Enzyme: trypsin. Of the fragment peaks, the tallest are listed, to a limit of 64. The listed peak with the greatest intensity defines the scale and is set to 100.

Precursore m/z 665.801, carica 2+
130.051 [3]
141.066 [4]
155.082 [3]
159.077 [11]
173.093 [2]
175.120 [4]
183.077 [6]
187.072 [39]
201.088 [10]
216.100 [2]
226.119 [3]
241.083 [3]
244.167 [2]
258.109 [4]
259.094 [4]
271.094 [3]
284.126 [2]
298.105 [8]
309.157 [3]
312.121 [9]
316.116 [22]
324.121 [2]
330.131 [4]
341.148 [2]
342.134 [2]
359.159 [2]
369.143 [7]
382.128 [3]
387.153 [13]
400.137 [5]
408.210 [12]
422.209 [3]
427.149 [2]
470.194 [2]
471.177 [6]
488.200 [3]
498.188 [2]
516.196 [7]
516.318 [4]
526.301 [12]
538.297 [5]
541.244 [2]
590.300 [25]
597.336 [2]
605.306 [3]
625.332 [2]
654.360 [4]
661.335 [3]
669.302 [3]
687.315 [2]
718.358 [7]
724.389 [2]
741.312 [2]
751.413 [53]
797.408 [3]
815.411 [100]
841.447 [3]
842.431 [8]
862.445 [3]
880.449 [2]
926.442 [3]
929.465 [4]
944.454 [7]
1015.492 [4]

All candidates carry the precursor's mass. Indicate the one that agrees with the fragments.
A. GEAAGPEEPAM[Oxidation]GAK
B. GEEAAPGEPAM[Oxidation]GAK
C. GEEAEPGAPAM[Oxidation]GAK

Answer C: GEEAEPGAPAM[Oxidation]GAK. In terms of matched b and y ions, the counts are 5 for A, 8 for B and 13 for C.

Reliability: 0.99
Peak identities: 815.411 = y9, 751.413 = y9-CH4SO, 187.072 = b2, 590.300 = y6, 316.116 = b3, 387.153 = b4, 526.301 = y6-CH4SO, 408.210 = y9^2, 159.077 = a2, 201.088 = int. EA, 312.121 = int. EEA-H2O, 298.105 = b3-H2O, 369.143 = b4-H2O, 718.358 = y8, 516.196 = b5, 944.454 = y10, 183.077 = int. EA-H2O, 330.131 = int. EEA, 1015.492 = y11, 259.094 = int. EE, 654.360 = y8-CH4SO, 155.082 = int. PG, 422.209 = y4, 488.200 = a5, 241.083 = int. EE-H2O, 926.442 = y10-H2O, 661.335 = y7, 226.119 = int. PGA, 359.159 = a4, 173.093 = int. EA-CO, 498.188 = b5-H2O, 284.126 = int. EPG, 597.336 = y7-CH4SO, 541.244 = int. PGAPAM[Oxidation], 741.312 = b8